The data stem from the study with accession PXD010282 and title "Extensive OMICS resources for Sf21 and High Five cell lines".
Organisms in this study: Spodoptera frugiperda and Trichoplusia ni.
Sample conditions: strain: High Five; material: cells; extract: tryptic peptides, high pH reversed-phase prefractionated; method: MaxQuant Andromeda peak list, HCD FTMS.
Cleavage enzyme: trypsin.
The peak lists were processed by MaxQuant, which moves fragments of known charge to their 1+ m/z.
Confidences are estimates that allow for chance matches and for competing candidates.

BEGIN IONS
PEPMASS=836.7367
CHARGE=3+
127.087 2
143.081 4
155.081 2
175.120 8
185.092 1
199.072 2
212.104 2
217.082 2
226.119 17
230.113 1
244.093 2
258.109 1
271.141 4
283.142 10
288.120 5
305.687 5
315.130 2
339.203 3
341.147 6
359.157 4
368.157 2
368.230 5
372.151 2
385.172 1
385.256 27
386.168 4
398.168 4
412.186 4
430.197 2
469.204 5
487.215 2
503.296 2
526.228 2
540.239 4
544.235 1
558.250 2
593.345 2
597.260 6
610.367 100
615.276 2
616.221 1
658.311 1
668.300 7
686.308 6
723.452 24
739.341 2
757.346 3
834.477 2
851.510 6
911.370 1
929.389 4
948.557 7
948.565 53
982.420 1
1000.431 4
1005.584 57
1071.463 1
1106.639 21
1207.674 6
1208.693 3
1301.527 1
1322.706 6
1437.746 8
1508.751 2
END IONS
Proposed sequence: AASEAGAGAAGDAADDTTGPQLPQPLR, probability 99%
Elemental formula: C103H166N32O41
Monoisotopic mass: 2507.1888 Da
Precursor error: -0.2 ppm
Explained intensity: 94%
Backbone bonds with an ion: 22 of 26
Source protein: non-specific serine/threonine protein kinase (LOC113492605, A0A7E5VCE9)
Residues: 320-346
Residues whose order the peaks leave open: G11-D12, P23-Q24, P25-L26
Fragment matches:
127.087  int GP-CO
143.081  b2+
155.081  int GP
175.120  y1+
199.072  int SE-H2O
212.104  b3-H2O+
217.082  int SE
226.119  int PQ
230.113  b3+
244.093  int AGD
258.109  int EAG
271.141  int AGAA
283.142  int GPQ
288.120  int ASE
305.687  y5++
315.130  int AAGD
339.203  int PQL
341.147  b4-H2O+
359.157  b4+
368.230  y3-NH3+
385.256  y3+
412.186  b5-H2O+
430.197  b5+
469.204  b6-H2O+
487.215  b6+
503.296  y9++
540.239  b7-H2O+
558.250  b7+
593.345  y5-NH3+
597.260  b8-H2O+
610.367  y5+
615.276  b8+
668.300  b9-H2O+
686.308  b9+
723.452  y6+
739.341  b10-H2O+
757.346  b10+
834.477  y7-NH3+
851.510  y7+
929.389  b12+
948.565  y8+
982.420  b13-H2O+
1000.431  b13+
1005.584  y9+
1071.463  b14+
1106.639  y10+
1207.674  y11+
1301.527  b16+
1322.706  y12+
1437.746  y13+
1508.751  y14+